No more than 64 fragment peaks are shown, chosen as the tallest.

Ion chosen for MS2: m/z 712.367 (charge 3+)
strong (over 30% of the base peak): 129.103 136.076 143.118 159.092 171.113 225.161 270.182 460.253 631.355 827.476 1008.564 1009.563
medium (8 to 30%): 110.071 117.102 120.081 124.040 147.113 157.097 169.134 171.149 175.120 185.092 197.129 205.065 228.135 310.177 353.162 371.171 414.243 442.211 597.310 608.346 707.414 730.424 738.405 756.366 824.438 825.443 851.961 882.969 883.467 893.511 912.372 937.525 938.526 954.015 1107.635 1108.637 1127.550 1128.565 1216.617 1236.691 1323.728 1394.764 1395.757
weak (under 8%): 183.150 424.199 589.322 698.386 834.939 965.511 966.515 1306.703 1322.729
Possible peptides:
  GM[Oxidation]EVIDTGAPLSVPVGGATLGR, carrying a sodium ion in place of a proton (+21.982 Da) at an undetermined site - 20%
  GM[Oxidation]EVIDTGAPISVPVGGATLGR with a sodium ion in place of a proton (+21.982 Da); the site is not settled - 20%
Measured neutral mass: 2134.079 Da
What each peak is, taking the likeliest candidate:
m/z 827.476: y9+
m/z 631.355: y7+
m/z 175.120: y1+
m/z 414.243: y9++
m/z 730.424: y8+
m/z 851.961: y18++
m/z 912.372: b9+
m/z 205.065: b2+

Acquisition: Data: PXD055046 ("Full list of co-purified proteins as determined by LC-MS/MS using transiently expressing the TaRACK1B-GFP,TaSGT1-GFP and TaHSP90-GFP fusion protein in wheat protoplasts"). Organism(s): Triticum aestivum. Conditions of this sample: material: protoplasts; genotype: transient expression of TaSGT1-GFP; treatment: bait TaSGT1-GFP; time: 16 h after transfection; extract: immunoprecipitation eluate. The enzyme used for digestion was trypsin. MS2 fragmentation method: HCD.